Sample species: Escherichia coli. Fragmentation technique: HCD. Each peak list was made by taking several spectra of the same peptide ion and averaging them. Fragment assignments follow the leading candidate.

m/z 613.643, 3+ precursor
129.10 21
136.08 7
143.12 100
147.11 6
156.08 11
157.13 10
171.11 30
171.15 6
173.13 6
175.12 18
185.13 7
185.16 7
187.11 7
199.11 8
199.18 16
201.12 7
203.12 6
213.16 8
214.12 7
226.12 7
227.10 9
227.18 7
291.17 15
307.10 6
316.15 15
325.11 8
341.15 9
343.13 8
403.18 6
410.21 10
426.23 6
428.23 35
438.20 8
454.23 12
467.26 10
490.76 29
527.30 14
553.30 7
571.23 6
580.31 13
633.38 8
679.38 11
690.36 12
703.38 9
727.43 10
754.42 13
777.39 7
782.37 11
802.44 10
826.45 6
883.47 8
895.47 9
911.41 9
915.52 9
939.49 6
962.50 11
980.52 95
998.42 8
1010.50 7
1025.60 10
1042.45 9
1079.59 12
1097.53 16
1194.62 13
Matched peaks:
143.12: a2
428.23: y4
171.11: b2
129.10: y1-H2O
316.15: int. SLD
291.17: y3
527.30: y5
410.21: y4-H2O
187.11: y2-NH3
147.11: y1
403.18: int. SSLD
Putative peptide: GIEGSSLDVPEN[Deamidated]IVHSGK
Match confidence: probable
Formula: C78H127N21O30 | Monoisotopic mass: 1837.9058 Da | Cleavages seen: 5 of 17 | Order not fixed by the main ion series: G1-I2, E3-I13, S16-G17